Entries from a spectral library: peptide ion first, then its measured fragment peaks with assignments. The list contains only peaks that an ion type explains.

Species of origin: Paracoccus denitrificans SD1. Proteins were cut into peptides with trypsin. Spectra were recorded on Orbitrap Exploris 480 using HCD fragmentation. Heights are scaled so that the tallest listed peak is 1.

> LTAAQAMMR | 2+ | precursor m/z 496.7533
74.061, 0.06 [T immonium]
84.045, 0.03 [Q-17 immonium]
86.097, 1.00 [L/I immonium]
101.071, 0.16 [Q immonium]
115.087, 0.05 [int(AA-28)]
143.081, 0.06 [int(AA)]
145.097, 0.08 [int(TA-28)]
173.092, 0.13 [int(TA)]
175.119, 0.16 [y1]
187.144, 0.55 [a2]
197.128, 0.37 [b2-18]
200.102, 0.04 [int(AQ)]
215.139, 0.29 [b2]
244.130, 0.04 [int(TAA)]
268.165, 0.24 [b3-18]
271.140, 0.06 [int(AAQ)]
286.176, 0.05 [b3]
289.133, 0.03 [y2-17]
306.159, 0.05 [y2]
342.177, 0.03 [int(AAQA)]
354.172, 0.04 [y6^2]
357.212, 0.03 [b4]
420.174, 0.02 [y3-17]
437.200, 0.10 [y3]
508.237, 0.30 [y4]
619.270, 0.06 [y5-17]
636.295, 0.32 [y5]
690.302, 0.02 [y6-17]
707.332, 0.44 [y6]
761.346, 0.03 [y7-17]
778.369, 0.95 [y7]
861.405, 0.04 [y8-18]
879.417, 0.32 [y8]
Conf.: high, 99%

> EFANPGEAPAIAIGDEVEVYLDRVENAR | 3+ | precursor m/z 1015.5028
246.156, 0.12 [y2]
249.123, 0.13 [a2]
259.108, 0.05 [b2-18]
277.118, 0.12 [b2]
284.124, 0.13 [int(PGE)]
330.145, 0.09 [b3-18]
348.155, 0.08 [b3]
353.218, 0.03 [int(APAI)]
355.161, 0.18 [int(PGEA)]
360.198, 0.02 [y3]
398.167, 0.02 [int(NPGE)]
434.205, 0.02 [a4]
444.187, 0.05 [b4-18]
462.199, 0.06 [b4]
542.221, 0.02 [b5-17]
599.245, 0.05 [b6-17]
728.286, 0.05 [b7-17]
796.406, 0.05 [y13^2]
796.905, 0.06 [y13^2+i]
799.326, 0.04 [b8-17]
816.351, 0.05 [b8]
882.432, 0.05 [y15^2]
882.929, 0.08 [y15^2+i]
938.974, 0.04 [y16^2]
974.491, 0.12 [y17^2]
1031.038, 0.05 [y18^2]
1066.551, 0.03 [y19^2]
1067.048, 0.06 [y19^2+i]
1106.572, 0.03 [y20-17^2]
1115.079, 0.61 [y20^2]
1115.578, 1.00 [y20^2+i]
1150.597, 0.24 [y21^2]
1151.096, 0.41 [y21^2+i]
1243.640, 0.11 [y23^2]
1283.649, 0.05 [y24-17^2]
1292.165, 0.56 [y24^2]
1349.189, 0.03 [y25^2]
1349.681, 0.07 [y25^2+i]
1384.699, 0.03 [y26^2]
Conf.: high, 99%

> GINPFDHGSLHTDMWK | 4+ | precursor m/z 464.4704
129.102, 0.12 [y1-18]
130.086, 0.11 [y1-17]
143.118, 1.00 [a2]
147.113, 0.12 [y1]
159.092, 0.16 [W immonium]
171.113, 0.16 [b2]
253.093, 0.04 [int(DH)]
285.156, 0.03 [b3]
333.192, 0.09 [y2]
360.154, 0.04 [int(PFD)]
409.185, 0.07 [y6^2]
491.889, 0.04 [y12^3]
524.241, 0.24 [y13^3]
537.756, 0.04 [y9^2]
579.258, 0.04 [y4]
597.280, 0.04 [y10-18^2]
606.284, 0.13 [y10^2]
654.793, 0.05 [y11-18^2]
663.798, 0.13 [y11^2]
680.307, 0.14 [y5]
728.323, 0.06 [y12-18^2]
737.331, 0.14 [y12^2]
785.863, 0.04 [y13^2]
817.364, 0.07 [y6]
1074.508, 0.06 [y9]
Conf.: high, 99%

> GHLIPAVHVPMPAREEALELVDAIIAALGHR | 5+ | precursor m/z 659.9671
229.100, 0.03 [int(PM)]
308.171, 0.28 [b3]
312.178, 0.05 [y2]
312.682, 0.06 [y6^2]
328.186, 0.05 [int(LVD)]
413.240, 0.73 [b8^2]
421.255, 0.19 [b4]
462.774, 0.42 [b9^2]
482.283, 0.26 [y4]
504.292, 0.05 [int(PAVHV)]
553.320, 0.54 [y5]
589.345, 0.04 [b6]
624.357, 1.00 [y6]
640.346, 0.05 [b18^3]
683.362, 0.31 [b19^3]
688.413, 0.29 [b7]
721.057, 0.26 [b20^3]
737.441, 0.76 [y7]
754.080, 0.04 [b21^3]
754.413, 0.07 [b21^3+i]
791.431, 0.08 [y22^3]
792.424, 0.55 [b22^3]
816.101, 0.11 [b23^3]
825.471, 0.06 [b8]
850.525, 0.16 [y8]
921.564, 0.08 [y9]
924.540, 0.09 [b9]
960.021, 0.04 [b18^2]
1024.543, 0.17 [b19^2]
1036.589, 0.19 [y10]
1072.594, 0.04 [y20^2]
1081.083, 0.11 [b20^2]
1135.657, 0.04 [y11]
1188.134, 0.08 [b22^2]
1223.646, 0.19 [b23^2]
Conf.: high, 99%

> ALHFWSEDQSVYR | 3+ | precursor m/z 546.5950
120.081, 0.17 [F immonium]
136.076, 0.17 [Y immonium]
157.134, 0.08 [a2]
158.092, 0.05 [y1-17]
159.092, 0.11 [W immonium]
175.119, 0.39 [y1]
189.087, 0.07 [int(SE-28)]
199.071, 0.11 [int(SE-18)]
217.082, 0.11 [int(SE)]
244.092, 0.11 [int(DQ)]
251.151, 0.05 [int(LH)]
257.139, 0.05 [int(HF-28)]
285.134, 0.11 [int(HF)]
304.177, 0.07 [b3-18]
314.096, 0.04 [int(SED-18)]
317.669, 0.12 [y5-18^2]
321.156, 0.15 [y2-17]
322.187, 0.51 [b3]
332.108, 0.07 [int(SED)]
338.182, 0.50 [y2]
437.251, 0.36 [y3]
441.261, 0.08 [a4]
469.255, 0.29 [b4]
493.723, 0.05 [b8^2]
524.283, 1.00 [y4]
627.341, 0.09 [a5]
634.335, 0.05 [y5-18]
635.315, 0.34 [y5-17]
652.341, 0.31 [y5]
655.335, 0.21 [b5]
724.355, 0.13 [b6-18]
742.366, 0.15 [b6]
749.354, 0.05 [y6-18]
750.344, 0.09 [y6-17]
767.368, 0.29 [y6]
853.399, 0.06 [b7-18]
871.406, 0.09 [b7]
896.412, 0.04 [y7]
986.435, 0.09 [b8]
Conf.: high, 99%

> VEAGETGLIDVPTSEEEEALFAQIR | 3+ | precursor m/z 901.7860
197.128, 0.14 [int(VP)]
199.107, 0.10 [int(PT)]
201.123, 0.08 [a2]
214.155, 0.19 [int(QI-28)]
229.118, 0.17 [b2]
241.082, 0.06 [int(EE-18)]
242.150, 0.10 [int(QI)]
259.092, 0.09 [int(EE)]
288.203, 0.16 [y2]
415.182, 0.12 [int(PTSE)]
416.261, 0.27 [y3]
487.299, 0.61 [y4]
544.224, 0.19 [int(PTSEE)]
634.367, 1.00 [y5]
644.284, 0.08 [b7]
673.266, 0.20 [int(PTSEEE)]
739.362, 0.11 [b8-18]
747.451, 0.60 [y6]
757.372, 0.32 [b8]
801.387, 0.08 [y14-18^2]
810.399, 0.31 [y14^2]
818.488, 0.48 [y7]
852.451, 0.06 [b9-18]
870.457, 0.17 [b9]
947.530, 0.35 [y8]
967.474, 0.07 [b10-18]
985.482, 0.25 [b10]
1066.542, 0.11 [b11-18]
1076.572, 0.31 [y9]
1084.552, 0.32 [b11]
1205.614, 0.20 [y10]
1334.660, 0.07 [y11]
1421.688, 0.14 [y12]
1522.735, 0.08 [y13]
1619.792, 0.21 [y14]
Conf.: high, 99%